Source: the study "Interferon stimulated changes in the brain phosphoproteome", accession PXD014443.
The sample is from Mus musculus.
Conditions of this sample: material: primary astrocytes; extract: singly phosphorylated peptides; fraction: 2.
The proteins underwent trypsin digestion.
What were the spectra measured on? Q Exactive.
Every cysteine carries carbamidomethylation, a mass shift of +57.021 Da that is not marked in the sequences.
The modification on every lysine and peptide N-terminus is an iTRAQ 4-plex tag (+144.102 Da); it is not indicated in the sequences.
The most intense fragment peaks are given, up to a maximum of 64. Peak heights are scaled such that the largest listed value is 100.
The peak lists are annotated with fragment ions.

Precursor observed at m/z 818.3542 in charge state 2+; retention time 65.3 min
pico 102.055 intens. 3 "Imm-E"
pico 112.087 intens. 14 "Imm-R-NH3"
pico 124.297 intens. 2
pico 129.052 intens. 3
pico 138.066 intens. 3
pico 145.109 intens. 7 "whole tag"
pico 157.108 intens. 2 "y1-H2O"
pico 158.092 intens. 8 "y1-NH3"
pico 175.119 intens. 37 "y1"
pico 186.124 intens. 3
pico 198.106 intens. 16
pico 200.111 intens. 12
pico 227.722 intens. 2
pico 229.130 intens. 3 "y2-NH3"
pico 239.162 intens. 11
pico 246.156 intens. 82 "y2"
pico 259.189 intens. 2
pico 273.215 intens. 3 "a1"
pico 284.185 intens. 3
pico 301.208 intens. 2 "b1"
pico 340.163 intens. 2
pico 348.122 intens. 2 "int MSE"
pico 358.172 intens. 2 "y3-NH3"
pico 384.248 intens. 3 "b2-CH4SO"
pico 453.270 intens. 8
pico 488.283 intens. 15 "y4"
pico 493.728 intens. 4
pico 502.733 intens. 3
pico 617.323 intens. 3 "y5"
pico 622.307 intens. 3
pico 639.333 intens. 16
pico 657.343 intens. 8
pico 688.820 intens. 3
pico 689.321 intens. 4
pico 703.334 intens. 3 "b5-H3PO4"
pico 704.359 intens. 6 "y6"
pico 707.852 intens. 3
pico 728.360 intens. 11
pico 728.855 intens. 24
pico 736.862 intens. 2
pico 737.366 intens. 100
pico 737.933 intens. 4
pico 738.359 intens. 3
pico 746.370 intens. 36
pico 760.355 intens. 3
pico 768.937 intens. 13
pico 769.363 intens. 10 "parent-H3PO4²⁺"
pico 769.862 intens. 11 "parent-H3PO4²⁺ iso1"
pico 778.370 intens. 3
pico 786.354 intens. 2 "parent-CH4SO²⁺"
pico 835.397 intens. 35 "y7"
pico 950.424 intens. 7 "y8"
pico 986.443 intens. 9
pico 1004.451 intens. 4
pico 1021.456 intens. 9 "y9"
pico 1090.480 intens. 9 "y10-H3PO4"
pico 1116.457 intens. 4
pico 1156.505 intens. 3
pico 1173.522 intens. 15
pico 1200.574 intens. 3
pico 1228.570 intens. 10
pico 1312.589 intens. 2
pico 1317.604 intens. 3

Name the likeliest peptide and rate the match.
RM[Oxidation]S[Phospho]ADMSEIEAR
Confidence in the match: very high

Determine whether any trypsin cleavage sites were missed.
Missed sites: 1, after R1.

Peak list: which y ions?
y1, y2, y4, y5, y6, y7, y8 and y9.

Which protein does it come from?
Mitogen-activated protein kinase kinase kinase 7 (Map3k7, Q62073), residues 387 to 398.